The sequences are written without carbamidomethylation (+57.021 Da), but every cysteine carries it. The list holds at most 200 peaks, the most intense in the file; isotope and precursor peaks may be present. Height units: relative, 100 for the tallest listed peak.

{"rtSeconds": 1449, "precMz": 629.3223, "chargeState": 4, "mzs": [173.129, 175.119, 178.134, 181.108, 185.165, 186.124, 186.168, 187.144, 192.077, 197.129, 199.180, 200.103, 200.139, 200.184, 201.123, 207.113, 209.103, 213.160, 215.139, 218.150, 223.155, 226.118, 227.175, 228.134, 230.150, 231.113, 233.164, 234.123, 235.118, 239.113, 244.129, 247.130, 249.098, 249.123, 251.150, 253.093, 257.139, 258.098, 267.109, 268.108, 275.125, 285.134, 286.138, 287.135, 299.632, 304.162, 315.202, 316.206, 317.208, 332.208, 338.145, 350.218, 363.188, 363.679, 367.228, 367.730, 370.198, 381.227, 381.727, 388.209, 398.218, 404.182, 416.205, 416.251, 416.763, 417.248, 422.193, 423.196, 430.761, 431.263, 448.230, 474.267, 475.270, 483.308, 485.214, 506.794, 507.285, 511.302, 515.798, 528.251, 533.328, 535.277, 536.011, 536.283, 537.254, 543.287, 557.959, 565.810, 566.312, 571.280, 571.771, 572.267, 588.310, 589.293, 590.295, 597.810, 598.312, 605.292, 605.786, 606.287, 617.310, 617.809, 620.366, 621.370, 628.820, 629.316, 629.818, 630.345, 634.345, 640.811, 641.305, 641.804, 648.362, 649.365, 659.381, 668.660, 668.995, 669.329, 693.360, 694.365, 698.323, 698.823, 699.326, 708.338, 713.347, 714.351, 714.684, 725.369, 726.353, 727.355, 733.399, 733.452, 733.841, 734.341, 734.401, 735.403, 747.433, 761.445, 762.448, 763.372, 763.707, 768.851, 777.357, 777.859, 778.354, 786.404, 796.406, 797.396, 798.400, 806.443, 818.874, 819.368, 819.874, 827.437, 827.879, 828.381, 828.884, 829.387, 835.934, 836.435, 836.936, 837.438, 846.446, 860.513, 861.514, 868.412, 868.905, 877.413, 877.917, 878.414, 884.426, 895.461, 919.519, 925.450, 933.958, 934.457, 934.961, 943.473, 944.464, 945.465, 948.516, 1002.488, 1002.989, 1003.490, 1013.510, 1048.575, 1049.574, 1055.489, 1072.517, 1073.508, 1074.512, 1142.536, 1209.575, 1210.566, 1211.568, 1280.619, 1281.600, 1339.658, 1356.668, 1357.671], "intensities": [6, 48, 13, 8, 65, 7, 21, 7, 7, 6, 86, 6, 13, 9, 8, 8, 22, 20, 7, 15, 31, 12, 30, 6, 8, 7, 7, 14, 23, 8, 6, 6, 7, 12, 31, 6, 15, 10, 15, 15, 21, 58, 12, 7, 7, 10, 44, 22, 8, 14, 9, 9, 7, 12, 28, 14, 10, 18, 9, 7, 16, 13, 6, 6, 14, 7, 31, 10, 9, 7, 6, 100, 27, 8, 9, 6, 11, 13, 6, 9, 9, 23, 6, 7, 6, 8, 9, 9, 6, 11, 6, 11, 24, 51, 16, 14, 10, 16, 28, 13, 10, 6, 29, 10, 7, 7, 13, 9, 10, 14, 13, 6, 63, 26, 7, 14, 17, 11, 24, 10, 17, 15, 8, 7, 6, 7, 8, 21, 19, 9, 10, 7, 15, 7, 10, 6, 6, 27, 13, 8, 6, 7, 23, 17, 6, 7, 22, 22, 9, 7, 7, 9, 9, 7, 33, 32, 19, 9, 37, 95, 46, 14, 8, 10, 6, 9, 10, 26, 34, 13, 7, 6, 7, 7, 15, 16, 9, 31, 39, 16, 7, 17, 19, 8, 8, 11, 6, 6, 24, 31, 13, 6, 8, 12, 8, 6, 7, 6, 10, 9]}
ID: LLFHHIVTSANAHEFAHN[+0.9840]GIER (prob. 75%); else LLFHHIVTSAN[+0.9840]AHEFAHNGIER (prob. 20%)
Same sequence; the site is what is uncertain.
From protein: HTH-type transcriptional regulator LuxT (luxT, B6ERN7)
Neutral mass: 2513.260 Da
Peak assignments under the best match:
mz,ion
474.267,y4
199.180,a2
185.165,IV-CO internal
648.362,b5
285.134,FH internal
589.293,y5
175.119,y1
944.464,y8
877.917,y16^2+ 13C
827.879,y15^2+
828.381,y15^2+ 13C
223.155,HI-CO internal
422.193,FHH internal
251.150,HI internal
1073.508,y9
227.175,b2
620.366,a5
605.786,y10^2+
475.270,y4 13C
761.445,b6
877.413,y16^2+
649.365,b5 13C
535.277,LFHH internal
777.357,y14^2+
209.103,AH internal
797.396,y7
275.125,HH internal
186.168,IV-CO internal 13C
213.160,IV internal
828.884,y15^2+ 13C2
726.353,y6
1002.989,y18^2+ 13C
381.227,b6^2+
777.859,y14^2+ 13C
668.995,y18^3+ 13C
698.323,y12^2+
1002.488,y18^2+
398.218,LFH internal
945.465,y8 13C
934.457,y17^2+ 13C
590.295,y5 13C
933.958,y17^2+
257.139,FH-CO internal
733.841,y13^2+
698.823,y12^2+ 13C
267.109,HE internal
668.660,y18^3+
878.414,y16^2+ 13C2
511.302,b4
762.448,b6 13C
606.287,y10^2+ 13C
1074.512,y9 13C
363.679,y6^2+
1210.566,y10
286.138,N[+0.9840]GI internal
669.329,y18^3+ 13C2
571.280,y5-H2O
572.267,y5-NH3
621.370,a5 13C
868.905,y16-NH3^2+
423.196,HN[+0.9840]GI internal
860.513,b7
304.162,y2
200.184,a2 13C
829.387,y15^2+ 13C3
430.761,b7^2+
381.727,b6^2+ 13C
528.251,y9-H2O^2+
934.961,y17^2+ 13C2
819.874,y15-NH3^2+ 13C
798.400,y7 13C
727.355,y6 13C
485.214,AHEF internal
819.368,y15-NH3^2+
338.145,AHE internal
868.412,y16-H2O^2+
350.218,HIV internal
1211.568,y10 13C
201.123,VT internal
714.684,y19^3+ 13C
483.308,a4
699.326,y12^2+ 13C2
1003.490,y18^2+ 13C2
181.108,AH-CO internal
763.372,y20^3+
239.113,HE-CO internal
431.263,b7^2+ 13C
714.351,y19^3+
733.452,a6
536.283,LFHH internal 13C
768.851,y14-NH3^2+
1281.600,y11
287.135,y2-NH3
417.248,y3
629.316,precursor^4+
708.338,y6-H2O
249.098,HE-H2O internal
734.341,y13^2+ 13C
388.209,HHI internal
925.450,y17-NH3^2+
818.874,y15-H2O^2+
778.354,y14^2+ 13C2
247.130,HH-CO internal
173.129,VT-CO internal
763.707,y20^3+ 13C
1055.489,y9-H2O
253.093,HN[+0.9840] internal
861.514,b7 13C
537.254,y9^2+
536.011,y19^4+
515.798,b9-H2O^2+

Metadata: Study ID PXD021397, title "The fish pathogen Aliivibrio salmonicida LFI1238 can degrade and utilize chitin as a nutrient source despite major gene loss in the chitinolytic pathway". The sample originates from Aliivibrio salmonicida LFI1238. Sample conditions: strain: LFI1238; medium: minimal medium with 1% beta-chitin as sole carbon source; time: mid-exponential phase. Digest: trypsin. Note that the data were acquired on Q Exactive with HCD fragmentation.